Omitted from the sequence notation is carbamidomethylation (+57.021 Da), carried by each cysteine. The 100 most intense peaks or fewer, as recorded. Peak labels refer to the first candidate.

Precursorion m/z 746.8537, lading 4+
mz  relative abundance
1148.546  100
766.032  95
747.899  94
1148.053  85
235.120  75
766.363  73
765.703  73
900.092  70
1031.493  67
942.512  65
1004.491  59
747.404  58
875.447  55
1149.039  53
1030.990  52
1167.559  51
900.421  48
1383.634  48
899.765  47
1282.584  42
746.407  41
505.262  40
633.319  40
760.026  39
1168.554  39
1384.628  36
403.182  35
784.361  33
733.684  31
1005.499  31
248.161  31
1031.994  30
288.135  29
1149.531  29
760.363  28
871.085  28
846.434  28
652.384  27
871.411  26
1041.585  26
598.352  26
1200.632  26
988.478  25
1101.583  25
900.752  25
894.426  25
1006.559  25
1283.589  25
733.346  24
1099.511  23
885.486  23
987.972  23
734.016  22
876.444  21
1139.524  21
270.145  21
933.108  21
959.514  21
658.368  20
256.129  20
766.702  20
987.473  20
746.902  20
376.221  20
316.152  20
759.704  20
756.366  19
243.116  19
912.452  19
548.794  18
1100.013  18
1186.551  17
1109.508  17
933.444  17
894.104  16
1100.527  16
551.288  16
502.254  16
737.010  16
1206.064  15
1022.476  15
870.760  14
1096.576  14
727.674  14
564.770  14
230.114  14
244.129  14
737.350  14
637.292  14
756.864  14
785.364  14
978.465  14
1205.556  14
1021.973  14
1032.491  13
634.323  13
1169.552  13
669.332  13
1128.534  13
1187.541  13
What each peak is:
ion	m/z
y2	248.161
y3	376.221
y4	505.262
y5	633.319
y7	875.447
y8	1004.491
y9	1167.559
y10	1282.584
y11	1383.634
y12^2	756.366
y16^2	987.473
y17^2	1030.990
y18^2	1099.511
y18^3	733.346
y19^2	1148.053
y19^3	765.703
y20^2	1205.556
y23^3	899.765
b3	288.135
y4-H2O^2	244.129
y16-H2O^2	978.465
y17-H2O^2	1021.973
y19-NH3^2	1139.524
internal-QT	230.114
internal-PH	235.120
internal-SLD	316.152
internal-SSLD	403.182
internal-PHSSFL	669.332
y5+i	634.323
y18^3+i	733.684
y18^3+2i	734.016
y12^2+i	756.864
y19^3+i	766.032
y19^3+2i	766.363
y19^3+3i	766.702
y7+i	876.444
y23^3+i	900.092
y23^3+2i	900.421
y23^3+3i	900.752
y16^2+i	987.972
y16^2+2i	988.478
y8+i	1005.499
y17-H2O^2+i	1022.476
y17^2+i	1031.493
y17^2+2i	1031.994
y17^2+3i	1032.491
y18^2+i	1100.013
y19^2+i	1148.546
y19^2+2i	1149.039
y19^2+3i	1149.531
y9+i	1168.554
y9+2i	1169.552
y20^2+i	1206.064
y10+i	1283.589
y11+i	1384.628
Best candidate: GMVSSLDPHSSFLDKTDYEELQEQTK [99%]
Modifications: none
Elemental formula: C128H198N32O48S
Precursor mass error: +3.3 ppm
Residues whose order the peaks leave open: G1-V3, S4-L6, S11-D14, E20-L21, T25-K26

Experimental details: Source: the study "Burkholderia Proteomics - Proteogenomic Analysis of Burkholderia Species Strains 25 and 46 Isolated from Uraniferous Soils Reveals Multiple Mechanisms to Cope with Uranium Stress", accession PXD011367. The sample comes from Burkholderia sp. H5.7(2011). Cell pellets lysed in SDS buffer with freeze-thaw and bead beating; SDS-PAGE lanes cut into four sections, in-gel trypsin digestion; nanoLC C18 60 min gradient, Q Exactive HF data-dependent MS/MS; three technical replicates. Experimental condition: strain: SRS-46; genome: SAMN08567954; material: cells; treatment: untreated (no uranium); dose: 0 µM uranium; time: 1 day; medium: 4 M medium with 0.04% yeast extract. Digestion enzyme: trypsin.